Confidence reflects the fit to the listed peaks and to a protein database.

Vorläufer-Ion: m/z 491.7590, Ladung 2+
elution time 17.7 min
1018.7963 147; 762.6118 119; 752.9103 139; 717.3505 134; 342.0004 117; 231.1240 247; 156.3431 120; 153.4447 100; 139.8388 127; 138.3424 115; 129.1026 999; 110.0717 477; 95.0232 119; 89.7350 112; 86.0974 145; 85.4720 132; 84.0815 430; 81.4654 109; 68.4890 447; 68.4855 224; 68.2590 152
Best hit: KHPATWDK
Reliability: toss-up
Not ruled out: none in contention
Peaks accounted for: 129.1026 (y1-18); 110.0717 (imm. H); 84.0815 (imm. K-17); 717.3505 (y6)

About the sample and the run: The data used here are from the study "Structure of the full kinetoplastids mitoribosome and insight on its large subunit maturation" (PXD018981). The study's record names Leishmania tarentolae and Trypanosoma cruzi cruzi. enzyme=trypsin. Data acquired on Q Exactive.